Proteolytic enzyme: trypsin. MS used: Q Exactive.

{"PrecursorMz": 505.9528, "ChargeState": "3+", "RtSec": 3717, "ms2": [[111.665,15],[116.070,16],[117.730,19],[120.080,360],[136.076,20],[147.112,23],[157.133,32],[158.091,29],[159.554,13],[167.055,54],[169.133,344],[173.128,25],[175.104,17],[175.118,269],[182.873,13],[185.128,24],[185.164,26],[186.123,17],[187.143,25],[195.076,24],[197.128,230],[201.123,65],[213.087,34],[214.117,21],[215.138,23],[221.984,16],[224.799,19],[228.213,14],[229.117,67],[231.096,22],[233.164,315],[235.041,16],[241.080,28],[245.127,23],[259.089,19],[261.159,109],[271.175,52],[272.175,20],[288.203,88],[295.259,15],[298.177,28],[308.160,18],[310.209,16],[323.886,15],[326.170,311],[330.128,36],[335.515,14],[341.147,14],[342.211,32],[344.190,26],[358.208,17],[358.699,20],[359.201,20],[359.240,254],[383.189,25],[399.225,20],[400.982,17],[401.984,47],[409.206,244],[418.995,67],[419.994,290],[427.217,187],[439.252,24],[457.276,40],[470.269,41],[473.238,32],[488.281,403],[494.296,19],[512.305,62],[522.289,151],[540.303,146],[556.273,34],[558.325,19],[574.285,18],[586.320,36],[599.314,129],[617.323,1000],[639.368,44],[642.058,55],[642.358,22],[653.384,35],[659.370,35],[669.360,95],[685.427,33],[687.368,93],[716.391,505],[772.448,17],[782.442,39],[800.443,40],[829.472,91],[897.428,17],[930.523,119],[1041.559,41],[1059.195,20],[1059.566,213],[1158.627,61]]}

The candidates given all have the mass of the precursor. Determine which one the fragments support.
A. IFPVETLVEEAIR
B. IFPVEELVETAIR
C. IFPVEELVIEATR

Result: A, IFPVETLVEEAIR.

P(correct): 0.99
Fragment matches: y1 175.118, y2 288.203, y3 359.240, y4 488.281, y5 617.323, y6 716.391, y6++ 358.699, y7 829.472, y8 930.523, y9 1059.566, y10 1158.627, b2 261.159, b3 358.208, b4 457.276, b5 586.320, b6 687.368, b7 800.443, y1-NH3 158.091, y2-NH3 271.175, y3-NH3 342.211, y4-H2O 470.269, y5-H2O 599.314, y9-H2O 1041.559, b6-H2O 669.360, b7-H2O 782.442, a2 233.164, a5 558.325, a6 659.370, internal-AI-CO 157.133, internal-PV-CO 169.133, internal-AI 185.128, internal-TL-CO 187.143, internal-PV 197.128, internal-VE-CO 201.123, internal-ET-H2O 213.087, internal-TL 215.138, internal-VE 229.117, internal-ET 231.096, internal-EE-H2O 241.080, internal-FP 245.127, internal-EE 259.089, internal-PVE-H2O 308.160, internal-PVE 326.170, internal-EEA 330.128, internal-PVET 427.217, internal-FPVE 473.238, internal-PVETL 540.303, internal-PVETLV 639.368, imm(F) 120.080